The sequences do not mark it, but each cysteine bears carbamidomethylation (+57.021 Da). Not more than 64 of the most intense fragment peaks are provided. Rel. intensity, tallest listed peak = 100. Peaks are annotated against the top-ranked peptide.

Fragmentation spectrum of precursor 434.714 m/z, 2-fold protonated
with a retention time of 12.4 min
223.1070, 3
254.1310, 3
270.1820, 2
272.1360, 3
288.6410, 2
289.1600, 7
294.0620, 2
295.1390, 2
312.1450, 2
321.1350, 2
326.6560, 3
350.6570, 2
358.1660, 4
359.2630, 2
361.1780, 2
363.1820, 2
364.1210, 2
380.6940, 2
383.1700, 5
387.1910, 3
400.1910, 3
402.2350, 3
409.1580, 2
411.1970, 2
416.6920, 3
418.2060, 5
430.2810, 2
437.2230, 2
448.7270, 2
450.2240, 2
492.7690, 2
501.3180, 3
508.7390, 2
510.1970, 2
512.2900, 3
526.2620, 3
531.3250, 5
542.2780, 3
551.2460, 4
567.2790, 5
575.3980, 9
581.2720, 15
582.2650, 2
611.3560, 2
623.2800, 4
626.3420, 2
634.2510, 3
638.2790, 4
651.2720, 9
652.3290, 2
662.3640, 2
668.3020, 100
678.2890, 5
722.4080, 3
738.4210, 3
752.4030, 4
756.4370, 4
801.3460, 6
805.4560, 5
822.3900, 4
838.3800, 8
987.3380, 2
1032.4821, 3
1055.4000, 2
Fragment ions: y2-NH3 at 272.1360; y2 at 289.1600; y3-H2O at 400.1910; y3 at 418.2060; y4 at 581.2720; y5-NH3 at 651.2720; y5 at 668.3020
Proposed sequence: SISYENR (98%)
Mods: none
Monoisotopic mass: 867.4086 Da
Explained intensity: 45%
Backbone bonds with an ion: 4 of 6
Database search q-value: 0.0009
Measured neutral mass: 867.413 Da

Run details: In terms of species, the sample is from Flavobacterium johnsoniae. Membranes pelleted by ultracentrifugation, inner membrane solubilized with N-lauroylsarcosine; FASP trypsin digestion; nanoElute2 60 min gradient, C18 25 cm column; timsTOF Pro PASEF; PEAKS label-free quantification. The proteins underwent trypsin digestion. Mass spectrometer used: timsTOF Pro.